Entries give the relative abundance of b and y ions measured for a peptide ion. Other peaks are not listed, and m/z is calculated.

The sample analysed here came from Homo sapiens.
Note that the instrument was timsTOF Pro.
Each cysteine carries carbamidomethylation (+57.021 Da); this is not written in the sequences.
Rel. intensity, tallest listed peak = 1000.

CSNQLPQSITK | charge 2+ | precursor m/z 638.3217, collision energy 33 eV
248.160 / 708 (y2); 361.245 / 617 (y3); 362.113 / 486 (b3); 673.388 / 1000 (y6); 786.472 / 200 (y7);
914.531 / 194 (y8)

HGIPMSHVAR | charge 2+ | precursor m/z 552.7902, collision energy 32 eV
195.088 / 182 (b2); 308.172 / 420 (b3); 482.283 / 163 (y4); 536.265 / 148 (b5); 569.315 / 243 (y5);
623.297 / 97 (b6); 700.356 / 170 (y6); 760.356 / 109 (b7); 797.409 / 1000 (y7); 859.424 / 85 (b8);
910.493 / 158 (y8); 967.514 / 364 (y9)

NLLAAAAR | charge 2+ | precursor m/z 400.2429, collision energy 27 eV
246.156 / 1000 (y2); 388.230 / 644 (y4); 459.267 / 812 (y5); 572.352 / 614 (y6); 685.436 / 515 (y7)

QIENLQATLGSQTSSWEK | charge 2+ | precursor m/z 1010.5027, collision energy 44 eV
276.155 / 1000 (y2); 371.193 / 358 (b3); 549.267 / 245 (y4); 598.320 / 972 (b5); 726.378 / 849 (b6);
737.346 / 453 (y6); 797.415 / 887 (b7); 865.405 / 538 (y7); 898.463 / 764 (b8); 1009.458 / 670 (y9);
1011.547 / 509 (b9); 1223.590 / 311 (y11); 1294.627 / 396 (y12); 1422.686 / 368 (y13)